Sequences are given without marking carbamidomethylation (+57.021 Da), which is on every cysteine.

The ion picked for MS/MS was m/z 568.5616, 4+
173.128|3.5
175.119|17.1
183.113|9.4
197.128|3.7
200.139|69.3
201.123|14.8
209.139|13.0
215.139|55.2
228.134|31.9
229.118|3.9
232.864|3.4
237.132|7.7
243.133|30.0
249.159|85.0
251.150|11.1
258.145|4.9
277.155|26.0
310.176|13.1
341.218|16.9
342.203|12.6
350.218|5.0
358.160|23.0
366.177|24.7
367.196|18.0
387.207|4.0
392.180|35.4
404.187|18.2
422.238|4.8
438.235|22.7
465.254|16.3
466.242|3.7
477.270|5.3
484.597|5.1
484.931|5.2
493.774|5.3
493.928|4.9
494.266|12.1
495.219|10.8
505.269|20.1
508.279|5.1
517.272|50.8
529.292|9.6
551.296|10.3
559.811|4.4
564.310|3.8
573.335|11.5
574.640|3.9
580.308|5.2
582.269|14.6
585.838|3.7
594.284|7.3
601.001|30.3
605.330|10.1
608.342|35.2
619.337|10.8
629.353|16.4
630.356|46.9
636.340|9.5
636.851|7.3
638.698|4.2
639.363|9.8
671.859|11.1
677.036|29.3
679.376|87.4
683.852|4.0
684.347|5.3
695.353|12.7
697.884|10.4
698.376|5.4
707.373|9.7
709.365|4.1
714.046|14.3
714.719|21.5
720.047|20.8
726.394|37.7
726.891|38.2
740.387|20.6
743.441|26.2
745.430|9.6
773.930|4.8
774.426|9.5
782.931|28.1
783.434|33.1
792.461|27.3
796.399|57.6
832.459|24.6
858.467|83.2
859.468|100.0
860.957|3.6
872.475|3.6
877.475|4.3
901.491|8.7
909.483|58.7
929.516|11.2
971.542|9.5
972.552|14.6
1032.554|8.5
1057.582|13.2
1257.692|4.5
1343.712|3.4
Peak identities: [(859.468, "b8-H2O"), (679.376, "y7"), (215.139, "a2"), (726.891, "y15²⁺ M+1"), (726.394, "y15²⁺"), (608.342, "y6"), (783.434, "y16²⁺ M+1"), (601.001, "y18³⁺"), (243.133, "b2"), (677.036, "y20³⁺"), (782.931, "y16²⁺"), (792.461, "y8"), (366.177, "internal DIH"), (832.459, "b16²⁺"), (358.160, "b3"), (438.235, "y4"), (720.047, "y21³⁺"), (740.387, "b14²⁺"), (367.196, "y3"), (629.353, "y13²⁺"), (201.123, "internal SL"), (1057.582, "y11"), (310.176, "y2"), (209.139, "internal HV-CO"), (929.516, "y9"), (251.150, "internal IH"), (671.859, "b13²⁺"), (495.219, "internal EDIH"), (697.884, "y14²⁺"), (707.373, "b6"), (529.292, "y11²⁺"), (774.426, "y16-NH3²⁺"), (636.340, "b12²⁺"), (183.113, "internal SL-H2O"), (237.132, "internal HV"), (484.931, "y15³⁺ M+1"), (484.597, "y15³⁺"), (350.218, "internal IHV"), (258.145, "internal SLG"), (493.928, "b14³⁺"), (773.930, "y16-H2O²⁺"), (1257.692, "y13"), (877.475, "b8"), (638.698, "y19³⁺"), (229.118, "internal DI"), (564.310, "precursor-NH3⁴⁺"), (585.838, "y12²⁺"), (860.957, "b17²⁺"), (173.128, "internal SL-CO")]
Suggested sequence: LEDIHVLGHSLGAHIAGIAGYK (0.99)
Mods: none; Elemental formula: C103H163N29O29; Calculated monoisotopic mass: 2270.2172 Da; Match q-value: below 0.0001; Species: Nezara viridula; Measured neutral mass: 2270.217 Da
Looks chimeric with: YLDLILNDR/2 at m/z 567.81, with y1 175.119, b2 277.155, b3 392.180, y3 404.187, b4 505.269, y4 517.272, y5 630.356, y6 743.441, y7 858.467

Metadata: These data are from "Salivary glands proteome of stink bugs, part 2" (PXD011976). The sample was sourced from Nezara viridula. Salivary gland proteomes of two phytophagous stink bugs, the invasive brown marmorated stink bug and the native southern green stink bug, were characterised by LC-MS/MS to compare salivary protein functions relevant to plant-insect interactions. This part of the dataset holds the southern green stink bug sample. Sample conditions: material: salivary glands; sex and stage: mature female; extract: soluble protein extract, trypsin digest. The peptides result from digestion with trypsin. Mass spectrometer used: Q Exactive Plus.